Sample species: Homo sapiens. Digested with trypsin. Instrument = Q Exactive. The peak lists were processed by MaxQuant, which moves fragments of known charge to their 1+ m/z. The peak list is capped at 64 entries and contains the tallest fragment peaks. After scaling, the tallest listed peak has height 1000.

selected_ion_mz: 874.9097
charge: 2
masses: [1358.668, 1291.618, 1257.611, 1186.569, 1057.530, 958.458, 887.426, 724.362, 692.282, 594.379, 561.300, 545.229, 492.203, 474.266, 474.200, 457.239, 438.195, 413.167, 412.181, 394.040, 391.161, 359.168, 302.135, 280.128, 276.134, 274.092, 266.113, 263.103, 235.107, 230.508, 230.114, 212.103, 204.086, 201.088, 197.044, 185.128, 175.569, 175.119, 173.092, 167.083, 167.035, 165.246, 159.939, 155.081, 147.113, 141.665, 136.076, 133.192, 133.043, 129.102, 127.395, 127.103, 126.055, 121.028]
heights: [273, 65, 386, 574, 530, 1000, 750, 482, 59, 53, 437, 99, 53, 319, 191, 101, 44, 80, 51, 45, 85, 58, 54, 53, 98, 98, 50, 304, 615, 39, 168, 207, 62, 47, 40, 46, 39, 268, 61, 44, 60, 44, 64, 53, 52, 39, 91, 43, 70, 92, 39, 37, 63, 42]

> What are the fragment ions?
  136.076 immonium Y
  155.081 internal TA-H2O
  173.092 internal TA
  175.119 y1
  201.088 internal AE
  212.103 internal QT-H2O
  230.114 internal QT
  235.107 a2
  263.103 b2
  276.134 internal FQ
  302.135 internal TAE
  391.161 b3
  457.239 y4-NH3
  474.200 b4-H2O
  474.266 y4
  492.203 b4
  545.229 b5-H2O
  561.300 y5
  692.282 b6
  724.362 y6
  887.426 y7
  958.458 y8
  1057.530 y9
  1186.569 y10
  1257.611 y11
  1358.668 y12

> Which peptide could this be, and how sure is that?
DFQTAEVAYYSPTTR [0.99]

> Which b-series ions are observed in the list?
b2, b3, b4 and b6.

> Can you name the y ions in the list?
y1, y4, y5, y6, y7, y8, y9, y10, y11 and y12.